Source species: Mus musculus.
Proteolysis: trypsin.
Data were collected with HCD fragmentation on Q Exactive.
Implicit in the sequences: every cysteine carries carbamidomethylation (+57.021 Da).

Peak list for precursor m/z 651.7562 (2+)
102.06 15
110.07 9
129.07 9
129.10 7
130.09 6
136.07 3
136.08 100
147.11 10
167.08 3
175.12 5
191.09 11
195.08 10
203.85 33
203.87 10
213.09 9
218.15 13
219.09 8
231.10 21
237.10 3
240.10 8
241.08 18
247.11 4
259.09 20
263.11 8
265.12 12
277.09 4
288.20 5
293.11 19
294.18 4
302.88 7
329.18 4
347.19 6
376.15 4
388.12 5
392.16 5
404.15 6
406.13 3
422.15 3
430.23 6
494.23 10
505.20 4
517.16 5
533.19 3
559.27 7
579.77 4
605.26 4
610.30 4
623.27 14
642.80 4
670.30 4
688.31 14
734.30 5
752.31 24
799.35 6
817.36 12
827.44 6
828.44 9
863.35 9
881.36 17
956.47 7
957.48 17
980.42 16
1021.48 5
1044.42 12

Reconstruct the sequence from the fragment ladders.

The precursor ion at m/z 651.7562 carries charge 2+, so its neutral mass is 1301.498 Da.

We read the y series from the C-terminus, starting from water plus a proton (19.018):
y1 147.11: +128.09 = K
y2 218.15: +71.04 = A
y3 347.19: +129.04 = E
y4 494.23: +147.04 = M(+15.99)
y5 623.27: +129.04 = E
y6 752.31: +129.04 = E
y7 881.36: +129.05 = E
y8 1044.42: +163.06 = Y
The gap from the last y ion to the whole peptide (MH+) is 258.09, which corresponds to possibly E + E

b ladder as read from the N-terminus, with a proton (1.007) as the base:
b2 259.09: +258.08 = possibly E + E
b3 422.15: +163.06 = Y

That gives [gap 258.08]YEEEM(+15.99)EAK; these steps do not settle the rest.

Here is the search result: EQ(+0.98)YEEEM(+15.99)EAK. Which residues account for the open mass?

EQ(+0.98) accounts for the 258.08 gap (calc. 258.085).
Total: 1301.497 Da calculated, 1301.498 Da from the precursor.

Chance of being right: 98%
Peak labels: 136.08: Imm-Y | 752.31: y6 | 231.10: a2 | 259.09: b2 | 293.11: Q(+0.98)Y internal | 241.08: b2-H2O | 881.36: y7 | 980.42: y8-CH4SO | 102.06: a1 | 623.27: y5 | 688.31: y6-CH4SO | 218.15: y2 | 265.12: Q(+0.98)Y-CO internal | 817.36: y7-CH4SO | 1044.42: y8 | 494.23: y4 | 147.11: y1 | 863.35: y7-H2O | 129.10: y1-H2O | 559.27: y5-CH4SO | 404.15: b3-H2O | 430.23: y4-CH4SO | 130.09: y1-NH3 | 347.19: y3 | 388.12: EEM(+15.99)-H2O internal | 734.30: y6-H2O | 329.18: y3-H2O | 277.09: EM(+15.99) internal | 605.26: y5-H2O | 422.15: b3 | 533.19: b4-H2O | 406.13: EEM(+15.99) internal